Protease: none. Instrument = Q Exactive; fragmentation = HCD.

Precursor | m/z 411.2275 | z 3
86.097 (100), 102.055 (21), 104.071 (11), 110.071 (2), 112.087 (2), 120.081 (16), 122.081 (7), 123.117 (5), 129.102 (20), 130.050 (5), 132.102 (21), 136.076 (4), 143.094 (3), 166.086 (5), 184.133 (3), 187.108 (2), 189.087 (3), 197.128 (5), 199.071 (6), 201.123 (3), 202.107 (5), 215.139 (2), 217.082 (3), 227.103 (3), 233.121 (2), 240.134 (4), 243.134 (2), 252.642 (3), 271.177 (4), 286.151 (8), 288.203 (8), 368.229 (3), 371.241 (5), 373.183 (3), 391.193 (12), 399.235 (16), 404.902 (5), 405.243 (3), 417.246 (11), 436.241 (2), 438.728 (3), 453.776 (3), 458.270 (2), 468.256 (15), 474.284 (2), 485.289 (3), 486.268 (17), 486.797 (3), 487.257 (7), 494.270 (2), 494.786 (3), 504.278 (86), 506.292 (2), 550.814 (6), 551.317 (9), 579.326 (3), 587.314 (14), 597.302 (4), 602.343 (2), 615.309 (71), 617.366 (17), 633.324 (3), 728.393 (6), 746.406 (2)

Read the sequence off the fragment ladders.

Precursor: m/z 411.2275; charge: 3+; neutral mass: 1230.661 Da.

y ladder as read from the C-terminus, with water plus a proton (19.018) as the base:
y1 132.102: +113.084 = L/I
y2 288.203: +156.101 = R
y3 417.246: +129.043 = E
y4 504.278: +87.032 = S
y5 617.366: +113.088 = L/I
y6 746.406: +129.040 = E
Interval from the last y ion to the full peptide (MH+): 485.26 = a stretch of undetermined residues

b ladder (N-terminus first), start = proton (1.007):
b2 286.151: +285.144 = a gap, perhaps E + R, or V + W
b3 399.235: +113.084 = L/I
b4 486.268: +87.033 = S
b5 615.309: +129.041 = E
b6 728.393: +113.084 = L/I

So far the sequence reads <gap 285.144>LSELSERL, with masses in place of the unread parts. Read L as L or I.

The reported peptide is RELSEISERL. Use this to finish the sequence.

285.144 = RE (calculated 285.144)
Calculated mass 1230.657 Da; observed 1230.661 Da.

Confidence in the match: 99%
Peak identities:
mz,ion
86.097,immonium L/I
504.278,y4+
615.309,b5+
102.055,immonium E
132.102,y1+
486.268,b4+
617.366,y5+
399.235,b3+
468.256,b4-H2O+
587.314,a5+
417.246,y3+
288.203,y2+
286.151,b2+
728.393,b6+
199.071,SE-H2O internal
371.241,a3+
597.302,b5-H2O+
271.177,y2-NH3+
217.082,SE internal
201.123,LS internal
189.087,SE-CO internal
252.642,y4++
373.183,SER internal
215.139,EL-CO internal
458.270,a4+
243.134,EL internal
112.087,immonium R-NH3
746.406,y6+